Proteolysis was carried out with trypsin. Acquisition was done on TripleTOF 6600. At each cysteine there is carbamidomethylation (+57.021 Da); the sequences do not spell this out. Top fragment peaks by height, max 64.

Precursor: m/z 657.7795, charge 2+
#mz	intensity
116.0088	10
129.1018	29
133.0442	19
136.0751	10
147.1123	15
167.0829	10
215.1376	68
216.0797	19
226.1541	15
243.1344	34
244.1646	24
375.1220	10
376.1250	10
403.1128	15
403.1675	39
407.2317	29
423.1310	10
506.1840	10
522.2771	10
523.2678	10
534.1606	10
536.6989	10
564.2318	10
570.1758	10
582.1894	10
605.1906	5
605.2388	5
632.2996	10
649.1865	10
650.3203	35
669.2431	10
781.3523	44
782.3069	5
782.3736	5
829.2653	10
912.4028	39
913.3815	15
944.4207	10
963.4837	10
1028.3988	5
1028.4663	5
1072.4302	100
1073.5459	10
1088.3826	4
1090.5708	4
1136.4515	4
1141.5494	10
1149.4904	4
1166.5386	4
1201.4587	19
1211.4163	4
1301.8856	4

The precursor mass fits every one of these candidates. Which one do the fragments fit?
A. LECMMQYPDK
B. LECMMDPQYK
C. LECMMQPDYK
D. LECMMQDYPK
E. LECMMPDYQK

Pick D, LECMMQDYPK.

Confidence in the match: high, 99%
Peak identities:
129.1018,y1-H2O+
133.0442,imm. C(cam)
136.0751,imm. Y
147.1123,y1+
215.1376,a2+
226.1541,y2-H2O+
243.1344,b2+
244.1646,y2+
403.1675,b3+
407.2317,y3+
632.2996,y5-H2O+
650.3203,y5+
781.3523,y6+
912.4028,y7+
1072.4302,y8+
1201.4587,y9+